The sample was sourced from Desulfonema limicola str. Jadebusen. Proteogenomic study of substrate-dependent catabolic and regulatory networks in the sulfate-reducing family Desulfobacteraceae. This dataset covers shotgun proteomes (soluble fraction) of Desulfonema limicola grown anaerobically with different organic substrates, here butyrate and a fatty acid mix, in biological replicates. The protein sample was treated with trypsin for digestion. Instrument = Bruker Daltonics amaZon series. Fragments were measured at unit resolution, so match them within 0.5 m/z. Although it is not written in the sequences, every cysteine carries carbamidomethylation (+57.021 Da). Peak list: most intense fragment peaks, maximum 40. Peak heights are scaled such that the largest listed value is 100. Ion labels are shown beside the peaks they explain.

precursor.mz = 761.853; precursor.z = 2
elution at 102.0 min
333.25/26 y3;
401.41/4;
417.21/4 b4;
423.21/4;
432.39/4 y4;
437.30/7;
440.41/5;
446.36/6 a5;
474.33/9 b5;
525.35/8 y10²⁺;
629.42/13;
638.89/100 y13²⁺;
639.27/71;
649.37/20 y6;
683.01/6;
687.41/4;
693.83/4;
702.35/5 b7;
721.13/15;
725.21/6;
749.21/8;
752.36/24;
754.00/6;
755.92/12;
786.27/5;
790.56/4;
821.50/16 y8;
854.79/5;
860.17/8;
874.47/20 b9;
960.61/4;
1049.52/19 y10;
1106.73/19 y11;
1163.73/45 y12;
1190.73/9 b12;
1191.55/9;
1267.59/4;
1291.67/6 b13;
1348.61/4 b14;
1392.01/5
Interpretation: FVIGGPMGDCGVTGR, probability 99%
PTMs: only the fixed ones
Calculated monoisotopic mass: 1521.7068 Da
Bond coverage: 10 of 14
From protein: S-adenosylmethionine synthase (metK2, A0A975BC01)
Protein positions: 234-248
Species: Desulfonema limicola
Stretches of unproven order: F1-V2, P6-M7, G8-D9, C10-G11